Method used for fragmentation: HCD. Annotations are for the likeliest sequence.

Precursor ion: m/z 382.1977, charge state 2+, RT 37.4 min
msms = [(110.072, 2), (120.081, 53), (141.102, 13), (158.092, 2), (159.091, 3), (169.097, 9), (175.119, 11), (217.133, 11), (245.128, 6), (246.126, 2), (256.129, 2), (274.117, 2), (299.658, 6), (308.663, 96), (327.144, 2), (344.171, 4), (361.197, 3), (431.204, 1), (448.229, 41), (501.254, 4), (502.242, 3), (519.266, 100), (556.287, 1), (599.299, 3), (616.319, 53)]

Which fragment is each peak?
y1 175.119; y2 361.197; y3 448.229; y4 519.266; y5 616.319; y5²⁺ 308.663; b2 245.128; y1-NH3 158.092; y2-NH3 344.171; y3-NH3 431.204; y4-H2O 501.254; y4-NH3 502.242; y5-H2O²⁺ 299.658; a2 217.133; internal PA-CO 141.102; internal PA 169.097; internal PAS 256.129; internal SW 274.117; imm(F) 120.081; imm(W) 159.091

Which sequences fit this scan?
FPASWR, probability 0.99

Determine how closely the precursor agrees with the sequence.
Calculated m/z: 382.1979; error: -0.6 ppm.

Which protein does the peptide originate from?
Bis(5'-adenosyl)-triphosphatase (FHIT, P49789), residues 125 to 130.